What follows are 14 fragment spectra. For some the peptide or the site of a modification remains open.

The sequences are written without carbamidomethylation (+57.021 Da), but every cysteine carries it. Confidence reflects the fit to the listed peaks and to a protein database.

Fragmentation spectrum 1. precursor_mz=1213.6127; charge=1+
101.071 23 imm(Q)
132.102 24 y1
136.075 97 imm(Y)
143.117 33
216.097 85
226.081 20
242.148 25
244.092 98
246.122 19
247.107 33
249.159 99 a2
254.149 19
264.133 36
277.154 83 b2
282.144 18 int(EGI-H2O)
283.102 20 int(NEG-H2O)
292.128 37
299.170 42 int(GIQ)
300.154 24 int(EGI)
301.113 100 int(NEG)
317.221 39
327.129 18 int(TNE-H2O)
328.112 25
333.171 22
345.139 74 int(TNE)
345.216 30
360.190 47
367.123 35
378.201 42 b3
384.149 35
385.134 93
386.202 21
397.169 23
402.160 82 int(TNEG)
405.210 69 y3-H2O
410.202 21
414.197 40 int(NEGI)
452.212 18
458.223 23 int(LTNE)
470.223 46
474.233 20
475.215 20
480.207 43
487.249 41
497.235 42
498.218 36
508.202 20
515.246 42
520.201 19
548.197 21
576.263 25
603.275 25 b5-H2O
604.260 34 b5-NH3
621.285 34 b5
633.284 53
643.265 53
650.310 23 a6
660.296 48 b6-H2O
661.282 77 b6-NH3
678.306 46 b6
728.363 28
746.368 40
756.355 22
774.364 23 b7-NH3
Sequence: YLTNEGIQYL
Probability correct: 95%
Molecular formula: C56H84N12O18
Bonds covered: 5 of 9
Observed mass: 1212.605 Da
Stretches of unproven order: Y1-L2, N4-E5, I7-Y9

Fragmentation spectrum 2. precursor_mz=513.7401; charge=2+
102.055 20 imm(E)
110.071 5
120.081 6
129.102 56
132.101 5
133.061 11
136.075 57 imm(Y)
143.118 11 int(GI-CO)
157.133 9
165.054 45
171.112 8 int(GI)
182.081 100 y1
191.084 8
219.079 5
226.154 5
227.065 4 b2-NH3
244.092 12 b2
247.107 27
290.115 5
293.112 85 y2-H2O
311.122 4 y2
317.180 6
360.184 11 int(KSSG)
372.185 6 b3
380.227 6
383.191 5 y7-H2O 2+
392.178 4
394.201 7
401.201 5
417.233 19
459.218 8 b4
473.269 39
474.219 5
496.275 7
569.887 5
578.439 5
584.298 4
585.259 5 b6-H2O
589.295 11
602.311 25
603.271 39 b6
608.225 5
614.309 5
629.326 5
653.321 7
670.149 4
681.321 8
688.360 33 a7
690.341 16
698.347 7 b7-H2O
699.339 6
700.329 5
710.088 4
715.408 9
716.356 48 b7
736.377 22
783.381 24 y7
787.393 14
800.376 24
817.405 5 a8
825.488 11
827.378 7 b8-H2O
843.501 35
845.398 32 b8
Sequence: DQKSSGIEY
Probability correct: 95%
Molecular formula: C43H67N11O18
Bonds covered: 6 of 8
Observed mass: 1025.466 Da
Stretches of unproven order: D1-Q2, S5-G6

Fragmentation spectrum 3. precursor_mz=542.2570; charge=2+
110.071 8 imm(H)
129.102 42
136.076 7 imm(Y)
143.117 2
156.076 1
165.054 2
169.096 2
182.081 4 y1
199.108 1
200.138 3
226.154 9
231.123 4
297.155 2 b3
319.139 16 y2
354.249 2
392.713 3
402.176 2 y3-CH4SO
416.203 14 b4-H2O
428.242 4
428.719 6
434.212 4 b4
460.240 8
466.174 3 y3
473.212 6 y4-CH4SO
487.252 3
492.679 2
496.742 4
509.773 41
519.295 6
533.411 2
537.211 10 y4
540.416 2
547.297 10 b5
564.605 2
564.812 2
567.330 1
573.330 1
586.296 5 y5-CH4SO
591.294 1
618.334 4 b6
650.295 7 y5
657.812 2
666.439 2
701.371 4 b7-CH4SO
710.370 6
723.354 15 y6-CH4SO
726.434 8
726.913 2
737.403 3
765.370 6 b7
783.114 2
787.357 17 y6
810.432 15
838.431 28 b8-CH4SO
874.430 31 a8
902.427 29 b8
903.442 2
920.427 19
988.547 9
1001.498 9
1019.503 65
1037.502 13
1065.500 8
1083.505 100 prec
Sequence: (-17.03)-QGKHIAM(+15.99)HY
Probability correct: 95%
Molecular formula: C48H70N14O13S
Bonds covered: 6 of 8
Observed mass: 1082.499 Da
Stretches of unproven order: Q1-K3

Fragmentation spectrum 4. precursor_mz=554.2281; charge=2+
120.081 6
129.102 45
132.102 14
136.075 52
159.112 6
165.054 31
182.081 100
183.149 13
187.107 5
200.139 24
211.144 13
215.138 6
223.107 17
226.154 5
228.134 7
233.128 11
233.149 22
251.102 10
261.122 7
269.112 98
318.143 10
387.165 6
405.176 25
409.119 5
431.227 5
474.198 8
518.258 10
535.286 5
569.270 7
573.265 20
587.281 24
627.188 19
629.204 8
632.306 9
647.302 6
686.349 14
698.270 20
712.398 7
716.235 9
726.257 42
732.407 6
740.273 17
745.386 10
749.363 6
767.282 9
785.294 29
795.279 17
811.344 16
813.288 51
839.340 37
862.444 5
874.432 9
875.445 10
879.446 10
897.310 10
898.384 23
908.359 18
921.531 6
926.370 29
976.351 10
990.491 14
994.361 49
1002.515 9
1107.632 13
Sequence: none found
Observed mass: 1106.442 Da

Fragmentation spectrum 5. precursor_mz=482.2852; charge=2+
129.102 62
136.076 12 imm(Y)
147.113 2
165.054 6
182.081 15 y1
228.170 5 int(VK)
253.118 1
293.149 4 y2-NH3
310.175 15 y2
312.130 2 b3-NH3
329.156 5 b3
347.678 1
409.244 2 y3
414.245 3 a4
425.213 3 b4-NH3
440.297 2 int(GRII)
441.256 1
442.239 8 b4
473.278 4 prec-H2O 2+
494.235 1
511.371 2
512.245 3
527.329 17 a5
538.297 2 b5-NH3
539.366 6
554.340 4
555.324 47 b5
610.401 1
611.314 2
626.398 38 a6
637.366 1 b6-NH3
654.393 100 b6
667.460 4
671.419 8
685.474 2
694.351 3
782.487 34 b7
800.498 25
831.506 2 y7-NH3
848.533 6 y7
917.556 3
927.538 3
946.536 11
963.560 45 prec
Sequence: DGRIIVKY
Probability correct: 95%
Molecular formula: C44H74N12O12
Bonds covered: 6 of 7
Observed mass: 962.556 Da
Stretches of unproven order: G2-R3

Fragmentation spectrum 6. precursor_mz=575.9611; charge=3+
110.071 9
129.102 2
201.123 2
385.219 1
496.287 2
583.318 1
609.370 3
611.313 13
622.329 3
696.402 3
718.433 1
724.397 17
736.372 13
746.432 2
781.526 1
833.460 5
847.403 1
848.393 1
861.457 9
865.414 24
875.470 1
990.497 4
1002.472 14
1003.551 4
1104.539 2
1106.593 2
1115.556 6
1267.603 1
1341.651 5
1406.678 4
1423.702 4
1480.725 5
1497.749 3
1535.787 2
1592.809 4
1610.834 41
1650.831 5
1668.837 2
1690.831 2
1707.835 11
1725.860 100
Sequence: no confident match
Observed mass: 1724.861 Da

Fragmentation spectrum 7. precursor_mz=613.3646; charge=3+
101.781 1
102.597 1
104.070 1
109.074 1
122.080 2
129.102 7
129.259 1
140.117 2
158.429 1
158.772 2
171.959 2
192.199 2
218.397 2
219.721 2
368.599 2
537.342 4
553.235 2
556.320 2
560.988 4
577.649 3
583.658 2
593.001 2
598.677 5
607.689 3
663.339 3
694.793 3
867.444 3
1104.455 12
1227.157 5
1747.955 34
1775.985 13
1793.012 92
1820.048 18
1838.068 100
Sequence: unassigned
Observed mass: 1837.072 Da

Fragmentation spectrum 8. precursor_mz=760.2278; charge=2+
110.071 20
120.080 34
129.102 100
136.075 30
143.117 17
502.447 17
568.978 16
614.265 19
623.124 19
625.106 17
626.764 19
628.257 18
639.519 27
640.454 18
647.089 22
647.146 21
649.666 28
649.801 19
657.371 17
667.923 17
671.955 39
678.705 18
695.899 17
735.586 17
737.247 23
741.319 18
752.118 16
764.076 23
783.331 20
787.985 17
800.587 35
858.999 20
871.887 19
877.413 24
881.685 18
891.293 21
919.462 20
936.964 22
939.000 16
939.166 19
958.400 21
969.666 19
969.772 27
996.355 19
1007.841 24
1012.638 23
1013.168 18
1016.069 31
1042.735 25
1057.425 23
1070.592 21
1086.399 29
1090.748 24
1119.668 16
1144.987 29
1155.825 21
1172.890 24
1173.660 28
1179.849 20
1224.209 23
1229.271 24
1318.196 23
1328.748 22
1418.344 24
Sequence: unknown
Observed mass: 1518.441 Da

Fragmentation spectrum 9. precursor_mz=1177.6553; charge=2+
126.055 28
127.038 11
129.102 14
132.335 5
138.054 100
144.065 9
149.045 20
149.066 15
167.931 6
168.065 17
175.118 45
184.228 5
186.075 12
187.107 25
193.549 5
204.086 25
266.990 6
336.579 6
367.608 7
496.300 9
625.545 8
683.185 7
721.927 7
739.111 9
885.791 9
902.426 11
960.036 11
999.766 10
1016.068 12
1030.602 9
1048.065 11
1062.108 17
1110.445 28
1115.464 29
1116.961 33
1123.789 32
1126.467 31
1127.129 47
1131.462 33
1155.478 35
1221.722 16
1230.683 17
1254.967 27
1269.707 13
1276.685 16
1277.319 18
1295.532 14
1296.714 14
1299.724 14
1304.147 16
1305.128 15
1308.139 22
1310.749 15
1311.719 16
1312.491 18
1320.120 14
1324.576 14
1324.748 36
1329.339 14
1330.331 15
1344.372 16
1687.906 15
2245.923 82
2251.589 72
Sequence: no reliable match
Observed mass: 2353.296 Da

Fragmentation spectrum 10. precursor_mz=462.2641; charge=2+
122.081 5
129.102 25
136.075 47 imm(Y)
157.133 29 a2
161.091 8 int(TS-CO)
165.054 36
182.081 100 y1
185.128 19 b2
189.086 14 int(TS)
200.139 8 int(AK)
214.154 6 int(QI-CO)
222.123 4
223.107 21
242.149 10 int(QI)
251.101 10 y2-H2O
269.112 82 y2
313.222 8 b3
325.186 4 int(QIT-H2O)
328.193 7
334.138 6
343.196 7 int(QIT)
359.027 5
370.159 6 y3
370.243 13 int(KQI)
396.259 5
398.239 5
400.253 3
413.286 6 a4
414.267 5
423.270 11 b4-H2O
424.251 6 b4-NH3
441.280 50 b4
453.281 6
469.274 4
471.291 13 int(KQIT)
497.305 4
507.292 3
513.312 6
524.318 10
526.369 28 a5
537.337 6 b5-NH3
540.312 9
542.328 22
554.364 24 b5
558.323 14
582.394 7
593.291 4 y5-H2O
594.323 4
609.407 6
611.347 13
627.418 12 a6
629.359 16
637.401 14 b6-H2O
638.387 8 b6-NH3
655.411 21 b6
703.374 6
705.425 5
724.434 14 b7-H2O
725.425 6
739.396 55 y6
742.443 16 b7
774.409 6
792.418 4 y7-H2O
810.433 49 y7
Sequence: LAKQITSY
Probability correct: 98%
Molecular formula: C42H70N10O13
Bonds covered: 7 of 7
Observed mass: 922.514 Da
Stretches of unproven order: none

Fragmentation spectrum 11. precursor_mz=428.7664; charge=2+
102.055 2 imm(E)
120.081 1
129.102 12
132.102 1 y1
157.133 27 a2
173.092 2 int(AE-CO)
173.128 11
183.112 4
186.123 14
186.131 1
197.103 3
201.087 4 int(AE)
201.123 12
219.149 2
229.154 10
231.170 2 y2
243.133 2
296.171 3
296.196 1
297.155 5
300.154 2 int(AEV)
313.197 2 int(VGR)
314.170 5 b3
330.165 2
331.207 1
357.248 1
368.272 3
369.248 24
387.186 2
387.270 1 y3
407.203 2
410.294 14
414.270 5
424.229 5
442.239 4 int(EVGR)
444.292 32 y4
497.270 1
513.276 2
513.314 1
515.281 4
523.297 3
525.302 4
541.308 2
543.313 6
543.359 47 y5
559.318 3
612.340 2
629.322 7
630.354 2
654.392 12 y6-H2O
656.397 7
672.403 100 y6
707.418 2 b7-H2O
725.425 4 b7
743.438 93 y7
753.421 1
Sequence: LAEVGRVL
Probability correct: 98%
Molecular formula: C38H69N11O11
Bonds covered: 7 of 7
Observed mass: 855.518 Da
Stretches of unproven order: none

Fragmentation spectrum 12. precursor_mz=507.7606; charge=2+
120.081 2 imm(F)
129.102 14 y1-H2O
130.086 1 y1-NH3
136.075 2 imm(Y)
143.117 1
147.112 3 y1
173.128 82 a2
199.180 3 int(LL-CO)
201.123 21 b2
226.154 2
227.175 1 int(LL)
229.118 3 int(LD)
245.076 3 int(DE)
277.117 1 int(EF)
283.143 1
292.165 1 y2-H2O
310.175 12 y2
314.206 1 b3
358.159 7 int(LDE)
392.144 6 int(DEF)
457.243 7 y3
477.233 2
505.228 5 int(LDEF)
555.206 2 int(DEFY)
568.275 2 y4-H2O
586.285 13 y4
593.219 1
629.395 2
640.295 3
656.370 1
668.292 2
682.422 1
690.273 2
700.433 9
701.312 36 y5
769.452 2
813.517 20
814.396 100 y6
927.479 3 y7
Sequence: SLLDEFYK
Probability correct: 99%
Molecular formula: C48H71N9O15
Bonds covered: 7 of 7
Observed mass: 1013.507 Da
Stretches of unproven order: none

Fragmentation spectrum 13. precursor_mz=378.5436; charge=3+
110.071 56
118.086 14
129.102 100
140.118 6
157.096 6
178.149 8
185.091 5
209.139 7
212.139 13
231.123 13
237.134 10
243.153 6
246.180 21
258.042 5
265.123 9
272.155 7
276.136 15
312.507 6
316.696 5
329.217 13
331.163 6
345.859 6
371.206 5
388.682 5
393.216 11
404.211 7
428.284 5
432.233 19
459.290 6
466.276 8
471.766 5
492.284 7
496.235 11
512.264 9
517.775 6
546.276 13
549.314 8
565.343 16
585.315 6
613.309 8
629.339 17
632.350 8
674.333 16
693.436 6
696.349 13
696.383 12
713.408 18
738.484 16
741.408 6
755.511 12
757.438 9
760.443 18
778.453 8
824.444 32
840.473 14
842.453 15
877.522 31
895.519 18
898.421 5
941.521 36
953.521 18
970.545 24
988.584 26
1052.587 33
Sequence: unknown
Observed mass: 1132.609 Da

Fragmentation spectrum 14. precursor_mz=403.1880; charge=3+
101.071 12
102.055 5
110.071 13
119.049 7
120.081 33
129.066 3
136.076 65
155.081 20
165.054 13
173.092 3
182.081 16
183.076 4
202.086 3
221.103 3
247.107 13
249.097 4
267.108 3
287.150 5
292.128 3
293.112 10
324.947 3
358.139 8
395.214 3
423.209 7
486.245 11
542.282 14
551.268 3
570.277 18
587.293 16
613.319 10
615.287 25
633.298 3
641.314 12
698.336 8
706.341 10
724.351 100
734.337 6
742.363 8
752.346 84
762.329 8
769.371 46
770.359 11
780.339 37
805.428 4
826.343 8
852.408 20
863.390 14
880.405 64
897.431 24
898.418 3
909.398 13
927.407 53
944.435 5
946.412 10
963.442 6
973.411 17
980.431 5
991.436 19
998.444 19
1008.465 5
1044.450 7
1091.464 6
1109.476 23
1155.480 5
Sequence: unassigned
Observed mass: 1206.542 Da

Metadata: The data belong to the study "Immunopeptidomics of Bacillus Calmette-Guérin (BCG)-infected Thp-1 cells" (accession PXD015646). PMA-differentiated THP-1 cells infected with BCG-GFP; lysis, immunoprecipitation with W6/32 (HLA class I), acid elution, RP-HPLC cleanup into two pooled fractions (odd/even); nanoLC-MS/MS on Orbitrap Fusion Lumos, HCD, searched with no enzyme specificity. Measurement was carried out with no protease digestion. Spectra from Orbitrap Fusion Lumos.